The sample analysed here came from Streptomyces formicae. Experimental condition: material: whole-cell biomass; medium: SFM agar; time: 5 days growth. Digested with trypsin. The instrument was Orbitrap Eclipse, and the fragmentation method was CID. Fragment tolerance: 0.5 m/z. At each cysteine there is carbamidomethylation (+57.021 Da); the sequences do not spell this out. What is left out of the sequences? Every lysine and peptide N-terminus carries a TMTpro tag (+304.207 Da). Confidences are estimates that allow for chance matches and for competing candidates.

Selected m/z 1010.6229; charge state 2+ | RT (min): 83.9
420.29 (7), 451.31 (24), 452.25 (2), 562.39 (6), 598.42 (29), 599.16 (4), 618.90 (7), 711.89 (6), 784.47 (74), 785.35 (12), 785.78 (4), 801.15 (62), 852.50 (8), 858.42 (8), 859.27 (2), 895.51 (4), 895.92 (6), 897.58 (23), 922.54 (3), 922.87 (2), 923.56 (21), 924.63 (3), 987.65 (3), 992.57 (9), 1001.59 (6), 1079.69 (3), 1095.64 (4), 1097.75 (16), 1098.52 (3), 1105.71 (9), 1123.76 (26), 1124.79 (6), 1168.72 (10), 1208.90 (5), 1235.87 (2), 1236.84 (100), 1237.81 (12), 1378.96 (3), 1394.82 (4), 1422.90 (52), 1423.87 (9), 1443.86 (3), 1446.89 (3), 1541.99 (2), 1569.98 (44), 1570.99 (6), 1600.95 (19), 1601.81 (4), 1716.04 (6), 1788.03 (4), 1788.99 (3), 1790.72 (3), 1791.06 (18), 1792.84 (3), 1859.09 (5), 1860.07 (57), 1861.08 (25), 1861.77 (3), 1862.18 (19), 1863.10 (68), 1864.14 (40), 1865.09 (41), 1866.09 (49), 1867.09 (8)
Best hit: DKASLIWFK
Certainty: almost certain, 99%
Error: -1.3 ppm; Explained intensity: 61%; Precursor neutral mass: 2019.231 Da; Order taken from the database: S4-L5
Annotated peaks:
mz,ion
420.29,b1
451.31,y1
452.25,y1 M+1
562.39,b5²⁺
598.42,y2
618.90,b6²⁺
784.47,y3
785.35,y3 M+1
801.15,y8²⁺
852.50,b2
895.51,a3
897.58,y4
923.56,b3
924.63,b3 M+1
992.57,b4-H2O
1001.59,parent-H2O²⁺
1079.69,y6-H2O
1095.64,a5
1097.75,y6
1105.71,b5-H2O
1123.76,b5
1124.79,b5 M+1
1168.72,y7
1208.90,a6
1236.84,b6
1237.81,b6 M+1
1394.82,a7
1422.90,b7
1423.87,b7 M+1
1541.99,a8
1569.98,b8
1570.99,b8 M+1
1600.95,y8
1601.81,y8 M+1